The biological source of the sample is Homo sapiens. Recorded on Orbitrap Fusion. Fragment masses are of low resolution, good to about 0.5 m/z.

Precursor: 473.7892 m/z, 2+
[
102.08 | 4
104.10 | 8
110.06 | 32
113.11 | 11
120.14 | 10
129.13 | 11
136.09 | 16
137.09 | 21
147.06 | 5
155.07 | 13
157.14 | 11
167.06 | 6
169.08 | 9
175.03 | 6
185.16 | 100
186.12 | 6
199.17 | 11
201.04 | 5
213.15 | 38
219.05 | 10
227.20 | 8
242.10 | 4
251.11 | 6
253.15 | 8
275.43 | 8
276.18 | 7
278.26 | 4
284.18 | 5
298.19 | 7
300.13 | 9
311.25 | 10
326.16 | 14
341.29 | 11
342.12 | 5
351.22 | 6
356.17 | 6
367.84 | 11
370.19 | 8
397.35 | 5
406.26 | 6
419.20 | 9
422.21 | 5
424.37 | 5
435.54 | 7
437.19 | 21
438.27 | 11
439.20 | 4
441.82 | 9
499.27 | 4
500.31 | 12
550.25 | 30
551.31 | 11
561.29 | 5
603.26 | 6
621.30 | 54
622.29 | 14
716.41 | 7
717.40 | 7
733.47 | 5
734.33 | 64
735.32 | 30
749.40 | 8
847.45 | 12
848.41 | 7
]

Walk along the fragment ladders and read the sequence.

With a charge of 2+, the precursor at m/z 473.7892 amounts to 945.564 Da as a neutral molecule.

y ladder, starting at 19.018 for water plus a proton, read from the C-terminus:
y 300.13: +281.11 = a gap of unknown composition
y 437.19: +137.06 = H
y 550.25: +113.06 = L/I
y 621.30: +71.05 = A
y 734.33: +113.03 = L/I
y 847.45: +113.12 = L/I
Taking the last y ion from MH+ leaves 99.12 = V

Series: b; read from: N-terminus; start: a proton (1.007):
b2 213.15: +212.14 = a gap, perhaps D + P, or L/I + V
b3 326.16: +113.01 = L/I
b4 397.35: +71.19 = A

Together the steps give VLLALH[281.11 Da], with each open stretch written as its mass. L is written for L/I.

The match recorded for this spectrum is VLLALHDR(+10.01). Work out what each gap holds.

281.11 = DR(+10.01) (calculated 281.136)
Whole peptide: calculated 945.564 Da, measured 945.564.

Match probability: 99%
Peak labels: immonium H (110.06); y1-H2O (167.06); a2 or y1 (185.16); b2 (213.15); a3 (298.19); y2 (300.13); y5^2+ (311.25); b3 (326.16); y6^2+ (367.84); b4 (397.35); y3-H2O (419.20); y7^2+ (424.37); y3 (437.19); y4 (550.25); y4 isotope (551.31); y5-H2O (603.26); y5 (621.30); y5 isotope (622.29); y6-H2O (716.41); y6-NH3 (717.40); y6 (734.33); y6 isotope (735.32); y7 (847.45); y7 isotope (848.41)